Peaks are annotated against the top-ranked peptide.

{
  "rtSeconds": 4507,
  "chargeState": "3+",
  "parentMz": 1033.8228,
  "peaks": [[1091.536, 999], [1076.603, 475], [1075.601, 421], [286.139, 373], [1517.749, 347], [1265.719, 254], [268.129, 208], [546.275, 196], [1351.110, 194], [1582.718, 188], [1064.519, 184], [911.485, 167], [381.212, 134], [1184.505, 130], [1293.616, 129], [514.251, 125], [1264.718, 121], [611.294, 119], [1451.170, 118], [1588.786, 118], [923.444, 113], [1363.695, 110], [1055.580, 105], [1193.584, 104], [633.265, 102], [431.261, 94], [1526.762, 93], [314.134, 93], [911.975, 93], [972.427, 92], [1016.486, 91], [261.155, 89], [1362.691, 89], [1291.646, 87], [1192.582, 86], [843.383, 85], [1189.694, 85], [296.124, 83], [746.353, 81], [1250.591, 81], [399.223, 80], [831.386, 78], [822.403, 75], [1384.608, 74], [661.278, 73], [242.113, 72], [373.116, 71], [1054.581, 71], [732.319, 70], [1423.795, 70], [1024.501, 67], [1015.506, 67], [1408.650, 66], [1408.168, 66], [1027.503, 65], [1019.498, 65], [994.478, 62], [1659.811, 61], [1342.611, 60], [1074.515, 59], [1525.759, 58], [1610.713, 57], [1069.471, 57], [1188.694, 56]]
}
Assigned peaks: 261.16 (y2 +NK) | 431.26 (y4 +AV) | 822.40 (y7 +FED) | 923.44 (y8 +T) | 994.48 (y9 +A) | 1091.54 (y10 +P) | 546.28 (y10^2+) | 1291.65 (y12 +SI) | 1517.75 (y14 +PE) | 1588.79 (y15 +A) | 1659.81 (y16 +A) | 1064.52 (y20^2+) | 1293.62 (y24^2+) | 1351.11 (y25^2+ +D) | 1451.17 (y27^2+ +SI) | 286.14 (b3 +(+26)-TAS) | 399.22 (b4 +I) | 514.25 (b5 +D) | 843.38 (b8 +SNQ) | 972.43 (b9 +E) | 1069.47 (b10 +P) | 1582.72 (b15) | 1074.52 (y10-17) | 1342.61 (y25-17^2+) | 268.13 (b3-18) | 381.21 (b4-18) | 831.39 (b16-18^2+) | 296.12 (int PES-18) | 314.13 (int PES) | 611.29 (int PYAHAA) | 661.28 (int PATFED)
Sequence: (+26)-TASIDSNQEPYAHAAPESIPATFEDAVNK (0.90)
Mods: an acetaldehyde adduct on the N-terminus; Monoisotopic mass: 3098.4469 Da; Error: -0.1 ppm; Matched intensity: 56%; Bonds covered: 17 of 28; Protein match: NAD-dependent malic enzyme, mitochondrial (Me2, Q99KE1); Position in protein: 355-383; Stretches of unproven order: T1-A2, S6-Q8, Y11-H13, P16-E17, S18-I19, F23-D25, A26-V27, N28-K29

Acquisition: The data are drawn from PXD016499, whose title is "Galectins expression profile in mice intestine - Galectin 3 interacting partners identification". Sample organism: Mus musculus. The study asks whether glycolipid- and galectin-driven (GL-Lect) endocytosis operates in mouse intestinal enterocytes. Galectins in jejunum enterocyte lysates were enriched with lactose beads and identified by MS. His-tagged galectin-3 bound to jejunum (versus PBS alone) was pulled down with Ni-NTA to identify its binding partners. Recorded for this sample: strain: C57BL/6; material: jejunum enterocytes. Digestion: trypsin. Fragmented using HCD.